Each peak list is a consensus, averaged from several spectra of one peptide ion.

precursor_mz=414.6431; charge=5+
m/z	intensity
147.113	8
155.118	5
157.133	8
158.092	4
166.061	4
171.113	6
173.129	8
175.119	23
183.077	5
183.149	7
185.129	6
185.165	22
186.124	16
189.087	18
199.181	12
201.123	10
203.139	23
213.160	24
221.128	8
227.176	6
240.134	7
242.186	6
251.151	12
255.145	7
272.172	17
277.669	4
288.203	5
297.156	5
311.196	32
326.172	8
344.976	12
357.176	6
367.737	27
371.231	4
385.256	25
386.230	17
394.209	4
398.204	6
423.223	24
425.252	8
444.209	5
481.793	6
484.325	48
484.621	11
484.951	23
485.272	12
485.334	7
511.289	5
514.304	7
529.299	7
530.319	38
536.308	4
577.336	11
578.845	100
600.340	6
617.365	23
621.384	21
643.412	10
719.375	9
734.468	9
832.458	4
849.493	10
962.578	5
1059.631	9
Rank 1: IKEASAQGKPPLDIHVLPR
Confidence in the match: high, 99%
Mods: none
Backbone bonds with an ion: 14 of 18
Protein: Protein FdhE (fdhE, P13024)
Labelled peaks:
158.092 y1-NH3
175.119 y1
185.165 int(VL-CO)
186.124 int(GK)
213.160 int(VL)
242.186 b2
251.151 int(IH)
255.145 y2-NH3
272.172 y2
311.196 y5^2
326.172 int(PLD)
367.737 y6^2
371.231 b3
385.256 y3
386.230 y10^3
423.223 int(PPLD)
425.252 y7^2
481.793 y8^2
484.325 y4
511.289 b5-H2O
514.304 y14^3
529.299 b5
530.319 y9^2
536.308 int(PPLDI)
578.845 y10^2
600.340 b6
621.384 y5
734.468 y6
849.493 y7
962.578 y8
1059.631 y9

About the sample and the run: Organism: Escherichia coli. The data were collected using HCD fragmentation.